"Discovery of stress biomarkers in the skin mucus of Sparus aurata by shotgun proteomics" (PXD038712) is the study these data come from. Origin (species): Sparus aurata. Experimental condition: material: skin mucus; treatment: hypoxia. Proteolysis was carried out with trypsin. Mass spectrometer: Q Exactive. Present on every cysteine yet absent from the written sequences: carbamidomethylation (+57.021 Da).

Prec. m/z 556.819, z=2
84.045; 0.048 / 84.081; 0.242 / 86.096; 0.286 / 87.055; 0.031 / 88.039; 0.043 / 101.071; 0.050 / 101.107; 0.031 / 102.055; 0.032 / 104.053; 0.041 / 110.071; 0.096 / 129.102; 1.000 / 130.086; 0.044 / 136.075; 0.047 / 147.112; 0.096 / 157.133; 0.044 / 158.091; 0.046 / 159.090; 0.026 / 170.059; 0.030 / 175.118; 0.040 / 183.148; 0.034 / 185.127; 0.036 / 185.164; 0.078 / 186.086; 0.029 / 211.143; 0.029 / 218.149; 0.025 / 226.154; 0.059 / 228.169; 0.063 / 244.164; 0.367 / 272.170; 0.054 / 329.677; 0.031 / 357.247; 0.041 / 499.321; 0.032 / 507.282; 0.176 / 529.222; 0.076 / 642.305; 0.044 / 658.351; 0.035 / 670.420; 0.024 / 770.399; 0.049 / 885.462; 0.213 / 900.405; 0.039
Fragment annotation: 147.112 y1 +K, 244.164 y2 +P, 357.247 y3 +L, 499.321 y5 +AA, 885.462 y9, 507.282 y10^2 +K, 228.169 b2 +VK, 129.102 y1-18, 130.086 y1-17, 226.154 y2-18, 211.143 b2-17, 84.081 immonium K-17, 86.096 immonium L/I, 88.039 immonium D, 101.107 immonium K
Candidate: VKGDVDAALPK - 99%
Molecular formula: C49H85N13O16; Calculated monoisotopic mass: 1111.6237 Da; Matched intensity: 71%; Bonds covered: 6 of 10; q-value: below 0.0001; Organism: Sparus aurata